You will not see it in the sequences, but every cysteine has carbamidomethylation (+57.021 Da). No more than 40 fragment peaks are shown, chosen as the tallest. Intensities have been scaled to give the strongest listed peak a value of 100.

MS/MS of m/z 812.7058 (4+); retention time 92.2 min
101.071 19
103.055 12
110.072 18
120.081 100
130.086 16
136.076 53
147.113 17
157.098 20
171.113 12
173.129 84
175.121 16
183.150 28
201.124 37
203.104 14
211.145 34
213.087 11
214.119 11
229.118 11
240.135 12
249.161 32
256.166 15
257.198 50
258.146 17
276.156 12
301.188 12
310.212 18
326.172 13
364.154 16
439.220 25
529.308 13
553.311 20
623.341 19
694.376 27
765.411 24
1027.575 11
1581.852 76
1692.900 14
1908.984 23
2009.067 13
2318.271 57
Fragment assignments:
175.12: y1 +R
529.31: y4 +PEK
1581.85: y14
2009.07: y18
2318.27: y21 +PIV
1027.58: b10
1692.90: y15-NH3
249.16: a2
310.21: internal VLP
101.07: imm. Q
136.08: imm. Y
Suggested sequence: LYEAAVAVLPIVVEAQPEAEKAVEAKPEKR, weak
Measured neutral mass: 3246.794 Da

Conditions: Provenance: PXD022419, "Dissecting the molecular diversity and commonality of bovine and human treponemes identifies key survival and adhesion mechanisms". Sample details: organism: Treponema sp. T19; material: cell pellet. Peptides were generated by digestion with trypsin. Measured on Q Exactive.